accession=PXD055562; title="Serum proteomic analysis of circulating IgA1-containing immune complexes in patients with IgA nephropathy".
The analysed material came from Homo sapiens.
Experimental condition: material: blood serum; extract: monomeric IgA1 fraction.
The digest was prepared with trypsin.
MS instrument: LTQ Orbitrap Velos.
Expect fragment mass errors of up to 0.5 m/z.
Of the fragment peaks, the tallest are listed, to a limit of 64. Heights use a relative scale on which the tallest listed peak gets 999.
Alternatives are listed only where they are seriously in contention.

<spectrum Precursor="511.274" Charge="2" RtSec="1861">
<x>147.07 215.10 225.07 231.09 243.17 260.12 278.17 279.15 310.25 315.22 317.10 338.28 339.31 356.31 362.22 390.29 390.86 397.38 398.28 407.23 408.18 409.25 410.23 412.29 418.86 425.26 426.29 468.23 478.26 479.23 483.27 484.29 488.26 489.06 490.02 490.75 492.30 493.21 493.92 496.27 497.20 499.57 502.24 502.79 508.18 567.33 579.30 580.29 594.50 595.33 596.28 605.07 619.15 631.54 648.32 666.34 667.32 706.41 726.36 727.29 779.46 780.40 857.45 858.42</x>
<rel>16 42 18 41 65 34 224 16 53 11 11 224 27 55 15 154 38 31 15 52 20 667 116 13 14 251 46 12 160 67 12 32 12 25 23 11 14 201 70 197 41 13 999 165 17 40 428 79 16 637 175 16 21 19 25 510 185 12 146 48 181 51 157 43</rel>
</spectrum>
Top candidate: YDQLQKAR
ID confidence: 75%
Other contenders: NQIVPDAHK (10%)
The evidence is split between these peptides.
Precursor neutral mass: 1020.533 Da
Ion assignments, taking the likeliest candidate: y3-H2O+ (356.31), b3-NH3+ (390.29), b3+ (407.23), b3+ 13C (408.18), y4-H2O+ (484.29), b5+ (648.32), y6-NH3+ (726.36), y6-NH3+ 13C (727.29)